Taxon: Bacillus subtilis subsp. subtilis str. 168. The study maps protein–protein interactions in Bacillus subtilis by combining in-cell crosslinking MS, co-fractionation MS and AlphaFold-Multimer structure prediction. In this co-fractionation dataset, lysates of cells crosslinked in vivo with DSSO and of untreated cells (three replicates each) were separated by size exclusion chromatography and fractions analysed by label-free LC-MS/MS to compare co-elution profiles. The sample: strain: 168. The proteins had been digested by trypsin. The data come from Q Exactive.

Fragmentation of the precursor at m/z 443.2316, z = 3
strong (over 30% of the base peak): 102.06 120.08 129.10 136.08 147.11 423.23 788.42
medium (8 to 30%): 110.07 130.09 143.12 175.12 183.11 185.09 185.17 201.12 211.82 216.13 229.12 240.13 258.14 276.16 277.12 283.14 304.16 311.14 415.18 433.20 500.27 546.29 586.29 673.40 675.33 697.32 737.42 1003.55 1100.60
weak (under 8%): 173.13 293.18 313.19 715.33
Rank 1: IKEELEYFEK, very high, 99%
Calculated monoisotopic mass: 1326.6707 Da
Mass error: +1.7 ppm
Bond coverage: 6 of 9
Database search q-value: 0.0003
Source protein: Putative pyruvate, phosphate dikinase regulatory protein (yqfL, P54470)
Residues whose order the peaks leave open: I1-E4
Identified fragments: y1 +K = 147.11 | y2 +E = 276.16 | y3 +F = 423.23 | y4 +Y = 586.29 | y5 +E = 715.33 | b4 = 500.27 | y1-H2O = 129.10 | y1-NH3 = 130.09 | y2-H2O = 258.14 | y5-H2O = 697.32 | internal FE = 277.12 | internal YF-CO = 283.14 | internal YF = 311.14 | imm E = 102.06 | imm F = 120.08 | imm Y = 136.08